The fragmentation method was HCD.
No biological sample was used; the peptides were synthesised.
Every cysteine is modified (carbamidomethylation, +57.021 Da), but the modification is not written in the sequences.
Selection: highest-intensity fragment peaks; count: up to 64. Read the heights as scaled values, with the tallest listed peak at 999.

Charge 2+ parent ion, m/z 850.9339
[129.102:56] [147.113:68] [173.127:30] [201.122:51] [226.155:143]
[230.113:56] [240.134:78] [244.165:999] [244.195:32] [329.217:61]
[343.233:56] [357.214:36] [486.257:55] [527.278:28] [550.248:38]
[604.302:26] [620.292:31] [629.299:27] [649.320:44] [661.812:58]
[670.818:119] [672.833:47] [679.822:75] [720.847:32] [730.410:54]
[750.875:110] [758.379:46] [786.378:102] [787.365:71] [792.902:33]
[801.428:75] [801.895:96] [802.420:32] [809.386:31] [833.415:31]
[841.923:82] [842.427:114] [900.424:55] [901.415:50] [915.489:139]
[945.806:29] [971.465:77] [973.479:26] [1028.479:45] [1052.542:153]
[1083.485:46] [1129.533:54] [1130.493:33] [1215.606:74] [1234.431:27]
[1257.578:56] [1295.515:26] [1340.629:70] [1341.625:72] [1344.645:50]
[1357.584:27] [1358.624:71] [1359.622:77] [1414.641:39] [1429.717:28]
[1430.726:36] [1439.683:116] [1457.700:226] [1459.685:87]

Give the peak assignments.
129.10: y(1)-H2O+
147.11: y(1)+
173.13: a(2)+
201.12: b(2)+
226.16: y(2)-H2O+
230.11: int(TQ)
240.13: b(3)-H2O+
244.17: y(2)+
329.22: a(4)+
343.23: y(3)+
357.21: b(4)+
486.26: b(5)+
620.29: b(12)-H2O++
629.30: b(12)++
649.32: b(6)+
670.82: b(13)-H2O++
672.83: y(12)++
679.82: b(13)++
720.85: b(14)-NH3++
730.41: y(7)+
750.88: y(14)++
758.38: a(7)+
786.38: b(7)+
841.92: precursor-H2O++
842.43: precursor-NH3++
900.42: b(8)+
915.49: y(9)+
971.47: b(9)+
1028.48: b(10)+
1052.54: y(10)+
1129.53: b(11)+
1215.61: y(11)+
1257.58: b(12)+
1340.63: b(13)-H2O+
1341.63: b(13)-NH3+
1344.65: y(12)+
1358.62: b(13)+
1359.62: b(13)+ isotope
1439.68: b(14)-H2O+
1457.70: b(14)+

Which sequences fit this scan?
VTGVEYHNAGTQTVPK
ID confidence: very high
Also possible: none